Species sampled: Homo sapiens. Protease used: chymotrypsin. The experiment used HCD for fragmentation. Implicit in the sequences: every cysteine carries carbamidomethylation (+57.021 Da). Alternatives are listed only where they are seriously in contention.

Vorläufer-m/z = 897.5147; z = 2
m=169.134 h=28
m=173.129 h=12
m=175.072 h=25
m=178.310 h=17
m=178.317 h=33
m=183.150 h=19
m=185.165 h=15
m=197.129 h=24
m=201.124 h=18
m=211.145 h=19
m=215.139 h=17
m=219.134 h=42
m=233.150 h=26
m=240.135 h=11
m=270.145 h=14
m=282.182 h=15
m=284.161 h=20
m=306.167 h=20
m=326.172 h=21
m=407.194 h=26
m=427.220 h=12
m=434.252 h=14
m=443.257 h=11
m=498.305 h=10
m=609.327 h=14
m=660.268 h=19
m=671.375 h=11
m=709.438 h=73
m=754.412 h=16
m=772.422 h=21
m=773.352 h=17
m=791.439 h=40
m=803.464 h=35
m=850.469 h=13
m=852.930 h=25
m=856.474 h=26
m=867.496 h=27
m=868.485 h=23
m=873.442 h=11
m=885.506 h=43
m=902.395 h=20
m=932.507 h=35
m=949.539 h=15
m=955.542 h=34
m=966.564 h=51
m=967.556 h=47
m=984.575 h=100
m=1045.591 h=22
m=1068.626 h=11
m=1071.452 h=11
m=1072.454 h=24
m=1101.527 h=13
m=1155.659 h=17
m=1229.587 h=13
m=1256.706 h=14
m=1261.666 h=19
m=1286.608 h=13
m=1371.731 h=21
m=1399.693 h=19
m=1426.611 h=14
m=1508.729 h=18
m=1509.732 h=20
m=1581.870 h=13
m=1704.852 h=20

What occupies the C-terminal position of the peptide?
Leucine or isoleucine, written L/I.

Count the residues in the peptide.
It contains 16 residues.

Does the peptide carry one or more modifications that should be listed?
Yes, the peptide bears deamidation on N5 and oxidation on M10.

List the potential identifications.
1. VIPLN[Deamidated]TSIVM[Oxidation]PPRNLL	firm

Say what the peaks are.
185.165 is a2 | 326.172 is int(PLN[Deamidated]) | 427.220 is int(PLN[Deamidated]T) | 498.305 is y4-NH3 | 709.438 is y6 | 791.439 is y14++ | 856.474 is y7 | 955.542 is y8 | 1068.626 is y9 | 1155.659 is y10 | 1256.706 is y11 | 1371.731 is y12 | 1581.870 is y14

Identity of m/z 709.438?
What appears at m/z 709.438 is y6, namely the last 6 residues (PPRNLL), charge 1+.